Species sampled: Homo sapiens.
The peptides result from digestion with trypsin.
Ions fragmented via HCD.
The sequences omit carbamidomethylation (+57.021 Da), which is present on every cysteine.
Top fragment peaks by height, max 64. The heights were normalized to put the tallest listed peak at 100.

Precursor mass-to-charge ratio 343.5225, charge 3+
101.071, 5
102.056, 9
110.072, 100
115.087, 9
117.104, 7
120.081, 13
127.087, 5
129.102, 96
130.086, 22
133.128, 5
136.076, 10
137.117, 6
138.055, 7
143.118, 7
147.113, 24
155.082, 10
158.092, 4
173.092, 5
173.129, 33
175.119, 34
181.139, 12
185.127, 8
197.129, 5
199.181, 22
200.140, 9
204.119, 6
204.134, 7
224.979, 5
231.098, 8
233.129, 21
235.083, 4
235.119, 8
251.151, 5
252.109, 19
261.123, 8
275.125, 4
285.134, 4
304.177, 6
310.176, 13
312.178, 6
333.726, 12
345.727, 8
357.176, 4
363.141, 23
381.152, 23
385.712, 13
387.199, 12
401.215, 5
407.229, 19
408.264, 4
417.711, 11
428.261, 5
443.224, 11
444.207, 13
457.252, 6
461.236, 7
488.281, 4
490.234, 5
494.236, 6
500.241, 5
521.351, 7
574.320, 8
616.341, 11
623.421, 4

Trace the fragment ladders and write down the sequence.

The precursor m/z of 343.5225 at charge 3+ translates to a neutral mass of 1027.546 Da.

y ladder, starting at 19.018 for water plus a proton, read from the C-terminus:
y1 147.113: +128.095 = K
y2 310.176: +163.063 = Y
y3 407.229: +97.053 = P
Taking the last y ion from MH+ leaves 621.32 = a gap, left open

b-ion ladder, read starting at the N-terminus, from a single proton (1.007):
b2 252.109: +251.102 = a gap that could be H + N
b3 381.152: +129.043 = E
b4 494.236: +113.084 = L/I

b 494.236 plus y 407.229 differs from the neutral mass plus two protons by 128.10 = K

That gives [gap 251.102]ELKPYK; these steps do not settle the rest. Any L could be I.

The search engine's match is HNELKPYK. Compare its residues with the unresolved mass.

251.102: HN, 251.102 by calculation
Peptide mass: 1027.545 Da (calculated).

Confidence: 99%
Identified fragments: y1 (147.113) | y2 (310.176) | y3 (407.229) | y3++ (204.119) | b2 (252.109) | b3 (381.152) | b4 (494.236) | y1-H2O (129.102) | y1-NH3 (130.086) | b2-NH3 (235.083) | b3-H2O (363.141) | internal NEL (357.176) | imm(E) (102.056) | imm(H) (110.072) | imm(Y) (136.076)